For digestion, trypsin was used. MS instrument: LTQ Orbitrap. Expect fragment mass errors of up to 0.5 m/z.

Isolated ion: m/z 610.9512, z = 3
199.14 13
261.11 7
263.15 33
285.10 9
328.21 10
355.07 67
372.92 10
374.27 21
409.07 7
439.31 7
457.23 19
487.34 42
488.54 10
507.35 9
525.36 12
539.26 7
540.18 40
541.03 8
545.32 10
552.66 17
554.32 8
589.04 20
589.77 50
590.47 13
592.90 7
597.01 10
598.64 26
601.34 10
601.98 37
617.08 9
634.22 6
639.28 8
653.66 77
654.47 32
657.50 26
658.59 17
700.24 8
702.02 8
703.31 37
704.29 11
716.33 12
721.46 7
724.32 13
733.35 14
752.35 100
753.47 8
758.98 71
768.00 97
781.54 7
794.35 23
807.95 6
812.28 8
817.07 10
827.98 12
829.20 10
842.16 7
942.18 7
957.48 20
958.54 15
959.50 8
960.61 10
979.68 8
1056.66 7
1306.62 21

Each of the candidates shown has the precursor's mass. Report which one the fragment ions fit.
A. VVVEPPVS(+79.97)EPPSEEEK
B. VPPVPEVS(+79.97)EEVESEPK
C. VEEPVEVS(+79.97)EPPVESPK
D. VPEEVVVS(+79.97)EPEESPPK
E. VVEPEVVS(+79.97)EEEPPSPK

(E)

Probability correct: 99%
Peak annotations:
m/z 752.35: y13 2+ or b7
m/z 768.00: y14-H3PO4 2+
m/z 540.18: y9 2+
m/z 703.31: y13-H3PO4 2+ or y12 2+
m/z 263.15: y5 2+
m/z 794.35: b14 2+ or b15-H3PO4 2+
m/z 1306.62: b11
m/z 199.14: b2
m/z 525.36: y5
m/z 817.07: y14 2+
m/z 328.21: b3
m/z 507.35: y5-H2O
m/z 702.02: b13-H3PO4 2+
m/z 554.32: b5
m/z 639.28: y11 2+
m/z 807.95: y14-H2O 2+